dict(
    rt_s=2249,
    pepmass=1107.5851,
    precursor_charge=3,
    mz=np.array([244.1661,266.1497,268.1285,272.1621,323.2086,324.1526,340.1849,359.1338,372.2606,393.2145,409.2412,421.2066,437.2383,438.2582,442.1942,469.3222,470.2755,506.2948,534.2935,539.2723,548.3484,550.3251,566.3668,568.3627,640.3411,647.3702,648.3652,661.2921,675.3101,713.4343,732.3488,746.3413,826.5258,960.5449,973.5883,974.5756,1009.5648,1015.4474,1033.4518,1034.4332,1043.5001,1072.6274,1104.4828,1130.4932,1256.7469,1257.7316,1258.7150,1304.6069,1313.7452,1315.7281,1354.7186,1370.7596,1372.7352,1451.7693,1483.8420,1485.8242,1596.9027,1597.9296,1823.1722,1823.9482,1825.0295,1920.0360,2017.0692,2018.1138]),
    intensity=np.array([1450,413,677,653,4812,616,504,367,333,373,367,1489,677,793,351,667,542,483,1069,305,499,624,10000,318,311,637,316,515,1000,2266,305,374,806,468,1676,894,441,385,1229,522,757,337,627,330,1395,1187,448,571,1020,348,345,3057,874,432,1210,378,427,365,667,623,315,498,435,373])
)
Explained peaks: 244.17 y2 | 272.16 b3 | 323.21 int(PPK) | 340.18 int(PEL) | 372.26 y3 | 421.21 int(PPPE) | 437.24 int(PPEL) | 469.32 y4 | 470.28 int(FPPK) | 534.29 int(PPPEL) | 539.27 b6-18 | 550.33 int(PPELL) | 566.37 y5 | 675.31 int(PSTC[Propionamide]SK) | 713.43 y6 | 826.53 y7 | 960.54 y18^2 | 973.59 y8 | 1043.50 b10 | 1256.75 y11 | 1304.61 b12 | 1313.75 y12 | 1370.76 y13 | 1483.84 y14
Leading candidate: TVAPSTC[Propionamide]SKPTC[Carbamidomethyl]PPPELLGGPSVFIFPPKPK
Chance of being right: 0.65
Precursor neutral mass: 3319.733 Da

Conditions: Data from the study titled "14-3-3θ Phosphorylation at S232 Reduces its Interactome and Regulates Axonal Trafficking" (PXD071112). The origin of the sample is Mus musculus. Digestion of the proteins employed trypsin. Spectra were recorded on LTQ Orbitrap Velos using HCD fragmentation.